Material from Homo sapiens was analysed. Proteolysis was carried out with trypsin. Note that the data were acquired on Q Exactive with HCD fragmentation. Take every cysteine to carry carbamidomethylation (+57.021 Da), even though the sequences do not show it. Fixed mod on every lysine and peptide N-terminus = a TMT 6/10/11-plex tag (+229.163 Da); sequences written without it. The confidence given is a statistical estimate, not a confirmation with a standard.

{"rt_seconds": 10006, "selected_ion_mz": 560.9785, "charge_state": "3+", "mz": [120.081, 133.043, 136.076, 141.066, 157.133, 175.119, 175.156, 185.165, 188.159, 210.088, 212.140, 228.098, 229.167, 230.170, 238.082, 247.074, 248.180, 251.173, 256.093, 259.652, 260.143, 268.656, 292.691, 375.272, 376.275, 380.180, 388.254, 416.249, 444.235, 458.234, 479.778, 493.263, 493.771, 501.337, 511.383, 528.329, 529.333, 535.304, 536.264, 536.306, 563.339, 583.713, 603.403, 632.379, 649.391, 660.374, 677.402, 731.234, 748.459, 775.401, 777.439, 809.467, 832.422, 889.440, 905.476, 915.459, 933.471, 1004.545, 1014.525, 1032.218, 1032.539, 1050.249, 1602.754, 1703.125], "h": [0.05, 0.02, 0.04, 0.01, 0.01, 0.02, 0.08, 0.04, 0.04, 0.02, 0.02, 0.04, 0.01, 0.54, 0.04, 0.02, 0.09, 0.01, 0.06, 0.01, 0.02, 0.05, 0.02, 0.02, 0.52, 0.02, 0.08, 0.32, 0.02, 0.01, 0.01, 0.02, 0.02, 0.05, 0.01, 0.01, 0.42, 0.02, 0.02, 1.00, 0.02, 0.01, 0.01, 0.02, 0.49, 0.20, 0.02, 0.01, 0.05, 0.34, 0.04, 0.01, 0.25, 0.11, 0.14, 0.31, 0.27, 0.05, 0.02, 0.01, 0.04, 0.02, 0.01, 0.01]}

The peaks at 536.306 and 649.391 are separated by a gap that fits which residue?
A gap of 113.085 fits leucine or isoleucine (L/I), residue mass 113.084.

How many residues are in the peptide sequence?
The peptide has 10 residues.

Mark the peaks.
- y(1)+, 376.275
- y(2)+, 536.306
- y(2)++, 268.656
- y(3)+, 649.391
- y(4)+, 748.459
- b(1)+, 416.249
- b(2)+, 529.333
- b(3)+, 660.374
- b(4)+, 775.401
- b(5)+, 832.422
- b(6)+, 933.471
- b(7)+, 1032.539
- y(2)-NH3++, 260.143
- b(6)-H2O+, 915.459
- b(7)-H2O+, 1014.525
- a(1)+, 388.254
- a(2)+, 501.337
- a(3)+, 632.379
- a(6)+, 905.476
- a(7)+, 1004.545
- MD internal, 247.074
- immonium C(cam), 133.043
- whole tag, 230.170

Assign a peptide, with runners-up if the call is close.
WLMDGTVLCK (99%)